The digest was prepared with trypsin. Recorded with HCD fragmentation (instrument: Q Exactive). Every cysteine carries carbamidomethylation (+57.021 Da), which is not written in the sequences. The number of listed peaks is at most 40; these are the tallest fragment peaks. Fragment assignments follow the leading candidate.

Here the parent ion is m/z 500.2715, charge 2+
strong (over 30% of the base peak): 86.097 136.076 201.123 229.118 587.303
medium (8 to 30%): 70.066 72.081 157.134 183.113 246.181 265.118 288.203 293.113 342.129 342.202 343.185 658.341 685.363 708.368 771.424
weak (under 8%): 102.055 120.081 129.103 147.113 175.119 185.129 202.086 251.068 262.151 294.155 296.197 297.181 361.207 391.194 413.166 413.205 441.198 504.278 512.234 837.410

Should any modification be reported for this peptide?
No modification to report.

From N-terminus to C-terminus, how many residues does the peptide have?
Residues: 9.

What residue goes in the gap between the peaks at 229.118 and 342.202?
Between the peaks lies a gap of 113.084, matching leucine or isoleucine (L/I), for which the residue mass is 113.084.

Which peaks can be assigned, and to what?
Imm-P	70.066
Imm-V	72.081
Imm-L/I	86.097
Imm-E	102.055
y1-H2O	129.103
y1	147.113
internal-LA-CO	157.134
internal-LA	185.129
a2	201.123
b2	229.118
y2	246.181
y5^2+	294.155
internal-PED	342.129
b3	342.202
y3	361.207
internal-APED	413.166
internal-PEDV	441.198
y5	587.303
y6	658.341
y7	771.424

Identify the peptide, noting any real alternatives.
DLLAPEDVK
How sure: 0.99
Likely co-fragmented peptide: YEGFLESR, 2+, precursor 500.74. Ions: y1 175.119, y2 262.151, b2 293.113, y3 391.194, y4 504.278, y6 708.368, y7 837.410